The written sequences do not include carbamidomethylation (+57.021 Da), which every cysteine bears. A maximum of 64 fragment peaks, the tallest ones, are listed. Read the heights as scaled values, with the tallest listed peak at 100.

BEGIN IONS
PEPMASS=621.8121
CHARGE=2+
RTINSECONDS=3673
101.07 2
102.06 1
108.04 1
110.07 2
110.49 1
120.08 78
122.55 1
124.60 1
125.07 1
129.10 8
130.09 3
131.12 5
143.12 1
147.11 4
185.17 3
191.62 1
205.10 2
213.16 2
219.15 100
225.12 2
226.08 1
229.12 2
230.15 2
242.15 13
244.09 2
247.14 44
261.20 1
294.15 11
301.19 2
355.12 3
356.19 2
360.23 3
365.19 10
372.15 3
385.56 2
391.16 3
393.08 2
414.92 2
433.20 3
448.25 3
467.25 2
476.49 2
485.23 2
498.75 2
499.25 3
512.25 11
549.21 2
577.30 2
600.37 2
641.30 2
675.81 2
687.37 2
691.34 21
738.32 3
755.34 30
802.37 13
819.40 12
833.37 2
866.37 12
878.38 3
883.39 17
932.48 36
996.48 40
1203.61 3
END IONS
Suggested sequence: FVLQNEFAM(+15.99)K [99%]
Modified residues: oxidation on M9
Formula: C57H87N13O16S
Monoisotopic mass: 1241.6114 Da
Precursor mass error: -1.4 ppm
Matched intensity: 88%
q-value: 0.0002
Protein's organism: Drosophila melanogaster
Precursor neutral mass: 1241.610 Da
Peak labels: imm. Q = 101.07, imm. E = 102.06, imm. F = 120.08, y1-H2O = 129.10, y1-NH3 = 130.09, y1 = 147.11, VL-CO internal = 185.17, VL internal = 213.16, a2 = 219.15, NE-H2O internal = 226.08, y2-CH4SO = 230.15, LQ internal = 242.15, NE internal = 244.09, b2 = 247.14, y2 = 294.15, y3-CH4SO = 301.19, LQN internal = 356.19, b3 = 360.23, y3 = 365.19, QNE internal = 372.15, NEF internal = 391.16, y7-H2O++ = 433.20, y4-CH4SO = 448.25, LQNE internal = 485.23, y8++ = 498.75, y4 = 512.25, y5-CH4SO = 577.30, y5 = 641.30, y6-CH4SO = 691.34, y6 = 755.34, y7-CH4SO = 819.40, y7-NH3 = 866.37, y7 = 883.39, y8-CH4SO = 932.48, y8 = 996.48

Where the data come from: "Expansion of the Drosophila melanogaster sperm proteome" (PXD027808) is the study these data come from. Sample: Drosophila melanogaster. Sample details: strain: w1118; material: sperm from seminal vesicles; time: 7 days old; medium: cornmeal medium. For digestion, trypsin was used. Instrument | Q Exactive.